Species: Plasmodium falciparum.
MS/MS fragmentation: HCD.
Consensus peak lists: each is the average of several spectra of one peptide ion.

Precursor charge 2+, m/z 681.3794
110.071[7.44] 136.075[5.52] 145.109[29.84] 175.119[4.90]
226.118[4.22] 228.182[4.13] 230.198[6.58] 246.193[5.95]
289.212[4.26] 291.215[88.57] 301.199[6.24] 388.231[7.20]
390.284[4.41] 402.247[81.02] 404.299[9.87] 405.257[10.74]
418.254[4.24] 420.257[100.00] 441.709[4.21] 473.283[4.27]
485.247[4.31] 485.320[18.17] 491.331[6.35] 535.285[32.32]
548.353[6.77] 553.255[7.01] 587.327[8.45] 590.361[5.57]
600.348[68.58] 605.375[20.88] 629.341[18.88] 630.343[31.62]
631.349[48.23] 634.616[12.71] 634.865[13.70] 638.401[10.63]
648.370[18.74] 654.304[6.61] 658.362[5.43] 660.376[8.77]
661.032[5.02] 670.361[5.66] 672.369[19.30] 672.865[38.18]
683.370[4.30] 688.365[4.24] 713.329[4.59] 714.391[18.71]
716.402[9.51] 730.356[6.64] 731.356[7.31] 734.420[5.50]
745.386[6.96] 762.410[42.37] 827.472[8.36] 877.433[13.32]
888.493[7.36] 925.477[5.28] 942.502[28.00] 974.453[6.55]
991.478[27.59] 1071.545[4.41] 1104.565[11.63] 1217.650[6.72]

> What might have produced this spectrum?
* [+144.1021]-LINDNLDEK[+144.1021]: 0.99

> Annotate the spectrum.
{"cleaved tag": 145.109, "a_1": 230.198, "y_1": 291.215, "y_2-H2O": 402.247, "y_2": 420.257, "b_3": 485.320, "y_3": 535.285, "b_4": 600.348, "y_4": 648.370, "prec-H2O^2+": 672.369, "prec-NH3^2+": 672.865, "b_5": 714.391, "y_5-NH3": 745.386, "y_5": 762.410, "b_6": 827.472, "y_6": 877.433, "b_7-NH3": 925.477, "b_7": 942.502, "y_7-NH3": 974.453, "y_7": 991.478, "b_8": 1071.545, "y_8": 1104.565}

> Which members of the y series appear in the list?
y1, y2, y3, y4, y5, y6, y7 and y8.

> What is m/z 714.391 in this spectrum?
The peak at m/z 714.391 belongs to b_5, i.e. the first 5 residues (LINDN), charge 1+.